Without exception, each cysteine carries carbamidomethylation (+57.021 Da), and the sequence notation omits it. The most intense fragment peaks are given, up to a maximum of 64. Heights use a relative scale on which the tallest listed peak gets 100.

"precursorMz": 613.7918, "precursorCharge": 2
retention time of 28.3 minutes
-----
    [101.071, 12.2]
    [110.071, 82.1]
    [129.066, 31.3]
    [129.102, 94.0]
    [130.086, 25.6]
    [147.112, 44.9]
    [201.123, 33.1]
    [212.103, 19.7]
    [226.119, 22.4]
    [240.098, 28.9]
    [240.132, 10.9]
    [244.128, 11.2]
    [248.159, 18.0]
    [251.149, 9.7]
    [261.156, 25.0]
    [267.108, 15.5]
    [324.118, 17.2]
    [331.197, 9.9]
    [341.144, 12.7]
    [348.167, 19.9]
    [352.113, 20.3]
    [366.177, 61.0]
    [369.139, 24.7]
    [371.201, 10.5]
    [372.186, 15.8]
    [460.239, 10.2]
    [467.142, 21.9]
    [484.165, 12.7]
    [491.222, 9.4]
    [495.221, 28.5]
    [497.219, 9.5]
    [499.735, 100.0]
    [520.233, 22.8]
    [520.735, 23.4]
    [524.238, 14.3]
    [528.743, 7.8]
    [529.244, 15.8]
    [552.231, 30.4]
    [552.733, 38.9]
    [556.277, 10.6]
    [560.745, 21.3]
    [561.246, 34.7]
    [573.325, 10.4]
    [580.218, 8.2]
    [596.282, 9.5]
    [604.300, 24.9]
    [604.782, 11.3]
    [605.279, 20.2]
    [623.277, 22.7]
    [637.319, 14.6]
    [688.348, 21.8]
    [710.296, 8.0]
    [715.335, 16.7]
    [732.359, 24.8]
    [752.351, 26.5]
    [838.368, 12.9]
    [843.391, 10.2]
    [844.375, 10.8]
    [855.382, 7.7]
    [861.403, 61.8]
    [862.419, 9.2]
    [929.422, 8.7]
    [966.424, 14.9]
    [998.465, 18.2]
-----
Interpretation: EHPSTANTVDR - moderate
Neutral mass: 1225.569 Da
Ions assigned: 604.300: y_5 | 267.108: b_2 | 623.277: b_6 | 838.368: b_8 | 371.201: y_3-18 | 372.186: y_3-17 | 604.782: precursor-18^2+ | 605.279: precursor-17^2+ | 110.071: imm H

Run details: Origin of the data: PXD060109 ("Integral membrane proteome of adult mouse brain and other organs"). The biological material was derived from Mus musculus. Sample details: genotype: wild type; material: forebrain; extract: integral membrane fraction (carbonate-extracted); time: adult. Cleaved with trypsin.